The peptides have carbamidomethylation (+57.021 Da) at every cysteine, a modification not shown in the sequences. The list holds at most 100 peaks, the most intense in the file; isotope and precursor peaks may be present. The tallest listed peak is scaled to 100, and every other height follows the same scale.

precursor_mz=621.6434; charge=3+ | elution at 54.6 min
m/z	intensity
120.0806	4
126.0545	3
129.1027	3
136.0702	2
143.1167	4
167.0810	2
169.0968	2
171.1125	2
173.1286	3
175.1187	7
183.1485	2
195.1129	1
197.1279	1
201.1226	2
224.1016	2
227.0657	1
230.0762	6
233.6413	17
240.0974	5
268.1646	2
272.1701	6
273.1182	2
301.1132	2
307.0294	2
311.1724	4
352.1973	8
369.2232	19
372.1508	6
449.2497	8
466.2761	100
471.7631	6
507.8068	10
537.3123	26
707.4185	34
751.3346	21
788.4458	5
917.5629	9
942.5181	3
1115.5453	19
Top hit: GGDAAVS[+79.9663]PGGPPLGLAPPPR
Posterior probability: 0.99
PTMs: phosphorylation on S7
Monoisotopic mass: 1861.9088 Da
Bond coverage: 10 of 19
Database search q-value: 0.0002
Protein match: Hypermethylated in cancer 1 protein (HIC1, Q14526)
Residues: 360-379
Peak labels: {"466.2761": "y(4)", "707.4185": "y(7)", "537.3123": "y(5)", "751.3346": "b(10)-H3PO4", "1115.5453": "b(14)-H3PO4", "369.2232": "y(3)", "233.6413": "y(4)²⁺", "507.8068": "y(10)²⁺", "352.1973": "y(3)-NH3", "449.2497": "y(4)-NH3", "175.1187": "y(1)", "372.1508": "b(5)", "272.1701": "y(2)", "230.0762": "b(3)", "143.1167": "internal AV-CO", "171.1125": "internal AV", "169.0968": "internal AP", "301.1132": "b(4)", "273.1182": "a(4)", "268.1646": "internal PLG", "195.1129": "internal PP"}

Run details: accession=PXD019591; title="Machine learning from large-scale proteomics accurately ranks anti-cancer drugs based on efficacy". Source organism: Homo sapiens. Peptides were generated by digestion with trypsin. Instrument: Q Exactive Plus.